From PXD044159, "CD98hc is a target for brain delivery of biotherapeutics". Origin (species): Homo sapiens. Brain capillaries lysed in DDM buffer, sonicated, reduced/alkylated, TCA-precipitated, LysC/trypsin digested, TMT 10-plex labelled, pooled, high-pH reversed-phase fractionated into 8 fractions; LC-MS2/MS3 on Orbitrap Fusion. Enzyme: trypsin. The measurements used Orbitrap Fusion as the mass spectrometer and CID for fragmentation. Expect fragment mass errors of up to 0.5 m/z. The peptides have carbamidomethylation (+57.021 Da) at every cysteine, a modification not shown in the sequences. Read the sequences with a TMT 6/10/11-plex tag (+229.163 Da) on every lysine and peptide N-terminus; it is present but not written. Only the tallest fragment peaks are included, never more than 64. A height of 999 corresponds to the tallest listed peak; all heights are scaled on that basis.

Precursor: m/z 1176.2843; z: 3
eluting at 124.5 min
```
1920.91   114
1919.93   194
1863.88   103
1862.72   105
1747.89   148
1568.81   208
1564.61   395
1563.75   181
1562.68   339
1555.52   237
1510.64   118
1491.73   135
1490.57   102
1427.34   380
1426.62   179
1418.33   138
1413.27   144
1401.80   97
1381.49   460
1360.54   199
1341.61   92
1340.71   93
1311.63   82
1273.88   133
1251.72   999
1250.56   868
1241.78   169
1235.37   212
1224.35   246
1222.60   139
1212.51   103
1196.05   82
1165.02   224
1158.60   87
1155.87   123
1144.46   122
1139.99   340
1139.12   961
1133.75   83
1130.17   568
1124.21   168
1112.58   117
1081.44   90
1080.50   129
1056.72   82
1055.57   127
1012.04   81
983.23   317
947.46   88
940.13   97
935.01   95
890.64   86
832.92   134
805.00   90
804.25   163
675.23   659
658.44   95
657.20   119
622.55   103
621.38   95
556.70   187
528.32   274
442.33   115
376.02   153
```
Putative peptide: GIP[+15.9949]GPVGEQGLP[+15.9949]GAAGQDGPP[+15.9949]GPMGP[+15.9949]P[+15.9949]GLP[+15.9949]GLK (confidence 60%)
Precursor neutral mass: 3525.831 Da
Peaks accounted for: y1 = 376.02; y8++ or y3-H2O = 528.32; y9++ = 556.70; y10++ = 622.55; y14++ = 804.25; y15++ = 832.92; y16++ = 890.64; y18++ = 983.23; y8 = 1055.57; y8 M+1 = 1056.72; b9 = 1080.50; b9 M+1 = 1081.44; y9 = 1112.58; y22-H2O++ = 1130.17; b23-H2O++ = 1133.75; y22++ = 1139.12; y23++ = 1196.05; a11 = 1222.60; y24++ = 1224.35; b11 = 1250.56; y11 = 1340.71; y11 M+1 = 1341.61; y27++ = 1381.49; b14 = 1491.73; y13 = 1510.64; b15 = 1562.68; b15 M+1 = 1563.75; y31++ = 1564.61; b17 = 1747.89; b18 = 1862.72; b18 M+1 = 1863.88; b19 = 1919.93; b19 M+1 = 1920.91